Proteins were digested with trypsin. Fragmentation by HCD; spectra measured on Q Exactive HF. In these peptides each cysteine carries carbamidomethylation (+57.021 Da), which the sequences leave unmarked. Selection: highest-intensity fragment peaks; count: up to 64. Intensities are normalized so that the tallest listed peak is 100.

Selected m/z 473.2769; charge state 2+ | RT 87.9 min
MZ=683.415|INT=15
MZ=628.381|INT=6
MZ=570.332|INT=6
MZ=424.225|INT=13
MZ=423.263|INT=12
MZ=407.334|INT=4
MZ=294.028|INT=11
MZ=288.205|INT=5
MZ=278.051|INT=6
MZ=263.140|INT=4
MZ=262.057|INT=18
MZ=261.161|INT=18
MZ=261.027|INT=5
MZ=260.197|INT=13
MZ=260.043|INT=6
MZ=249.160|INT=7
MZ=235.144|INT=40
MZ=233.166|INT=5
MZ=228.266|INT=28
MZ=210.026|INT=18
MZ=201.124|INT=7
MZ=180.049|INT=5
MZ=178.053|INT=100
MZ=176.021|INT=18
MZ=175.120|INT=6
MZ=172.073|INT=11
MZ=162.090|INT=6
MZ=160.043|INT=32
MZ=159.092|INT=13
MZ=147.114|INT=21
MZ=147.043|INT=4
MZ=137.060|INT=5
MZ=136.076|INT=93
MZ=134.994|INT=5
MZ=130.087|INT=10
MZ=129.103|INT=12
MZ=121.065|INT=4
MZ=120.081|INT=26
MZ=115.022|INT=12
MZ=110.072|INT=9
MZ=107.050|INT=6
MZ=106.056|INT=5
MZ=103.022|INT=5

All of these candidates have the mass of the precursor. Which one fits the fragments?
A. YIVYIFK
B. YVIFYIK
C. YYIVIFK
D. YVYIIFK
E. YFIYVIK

The peptide is YVIFYIK (B).

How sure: 98%
Assigned peaks: [(147.114, "y1"), (260.197, "y2"), (423.263, "y3"), (570.332, "y4"), (683.415, "y5"), (263.140, "b2"), (129.103, "y1-18"), (130.087, "y1-17"), (235.144, "a2"), (424.225, "int(IFY)"), (120.081, "F immonium"), (136.076, "Y immonium")]